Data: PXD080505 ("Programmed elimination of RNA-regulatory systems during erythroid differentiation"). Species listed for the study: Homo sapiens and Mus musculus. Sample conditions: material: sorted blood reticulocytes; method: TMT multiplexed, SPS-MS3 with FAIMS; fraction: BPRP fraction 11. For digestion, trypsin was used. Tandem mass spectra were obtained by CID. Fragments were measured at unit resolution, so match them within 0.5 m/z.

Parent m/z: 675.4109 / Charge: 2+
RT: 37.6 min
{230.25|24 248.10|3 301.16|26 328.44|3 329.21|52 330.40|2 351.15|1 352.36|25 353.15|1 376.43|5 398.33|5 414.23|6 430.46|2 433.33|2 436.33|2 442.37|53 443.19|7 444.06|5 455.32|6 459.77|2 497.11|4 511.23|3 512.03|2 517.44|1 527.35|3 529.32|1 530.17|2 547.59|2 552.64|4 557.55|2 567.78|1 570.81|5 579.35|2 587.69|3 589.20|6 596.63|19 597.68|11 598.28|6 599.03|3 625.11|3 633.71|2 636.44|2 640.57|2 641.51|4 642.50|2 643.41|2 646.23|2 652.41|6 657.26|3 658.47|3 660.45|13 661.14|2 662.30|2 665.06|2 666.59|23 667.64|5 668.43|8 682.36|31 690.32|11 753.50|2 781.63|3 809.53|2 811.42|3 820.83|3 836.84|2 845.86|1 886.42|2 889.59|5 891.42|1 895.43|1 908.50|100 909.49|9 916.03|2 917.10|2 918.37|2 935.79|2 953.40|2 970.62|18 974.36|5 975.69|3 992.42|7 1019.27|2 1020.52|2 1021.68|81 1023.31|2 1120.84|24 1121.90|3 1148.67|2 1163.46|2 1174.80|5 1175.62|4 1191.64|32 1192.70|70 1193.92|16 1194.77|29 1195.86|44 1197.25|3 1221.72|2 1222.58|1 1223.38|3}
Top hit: [TMT6plex]-VIPELNGK[TMT6plex] and a sodium ion in place of a proton (+21.982 Da), position not fixed by the fragments
Estimated probability: 90%
Measured neutral mass: 1348.807 Da
Ions assigned: {"908.50": "y_6", "1021.68": "y_7", "442.37": "b_2", "329.21": "b_1", "301.16": "a_1", "666.59": "parent-H2O++", "660.45": "y_4", "690.32": "b_4", "909.49": "y_6 M+1", "443.19": "b_2 M+1", "376.43": "y_1", "889.59": "a_6", "811.42": "y_5", "643.41": "y_4-NH3", "433.33": "y_2"}